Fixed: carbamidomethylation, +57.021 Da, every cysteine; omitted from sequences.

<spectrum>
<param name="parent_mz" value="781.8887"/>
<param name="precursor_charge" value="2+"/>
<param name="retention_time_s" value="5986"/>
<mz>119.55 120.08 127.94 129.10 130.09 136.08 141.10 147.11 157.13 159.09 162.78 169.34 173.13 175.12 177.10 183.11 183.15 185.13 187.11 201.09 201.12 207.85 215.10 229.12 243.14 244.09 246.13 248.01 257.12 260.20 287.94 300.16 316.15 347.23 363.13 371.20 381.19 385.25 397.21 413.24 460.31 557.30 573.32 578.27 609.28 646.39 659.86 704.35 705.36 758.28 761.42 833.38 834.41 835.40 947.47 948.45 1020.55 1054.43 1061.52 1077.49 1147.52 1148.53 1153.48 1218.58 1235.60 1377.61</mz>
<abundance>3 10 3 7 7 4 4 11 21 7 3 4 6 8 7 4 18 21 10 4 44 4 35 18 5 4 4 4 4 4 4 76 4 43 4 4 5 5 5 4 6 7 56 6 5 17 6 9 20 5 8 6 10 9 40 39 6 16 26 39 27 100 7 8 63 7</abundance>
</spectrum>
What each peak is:
y1-H2O: 129.10
y1-NH3: 130.09
y1: 147.11
Imm-W: 159.09
a2: 187.11
b2: 215.10
y2: 260.20
int(DIS): 316.15
y3: 347.23
b4-H2O: 397.21
y4: 460.31
y5: 646.39
y6: 761.42
y8: 947.47
y9: 1061.52
y11-NH3: 1218.58
y11: 1235.60
First choice: VDISSNGEDWISLK (99%)
Formula: C68H107N17O25 | Calculated mass: 1561.7624 Da | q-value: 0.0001 | Protein match: Neuropilin-1 (Nrp1, P97333) | Location: 360-373 | Organism: Mus musculus | Stretches of unproven order: V1-D2, G7-E8

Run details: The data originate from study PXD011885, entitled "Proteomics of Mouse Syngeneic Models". Source organism: Mus musculus. Conditions of this sample: strain: LLCsr; tumor type: lung cancer; extract: membrane-enriched fraction. Enzyme used for proteolysis: trypsin. The instrument in this experiment was Q Exactive; ions were fragmented by HCD.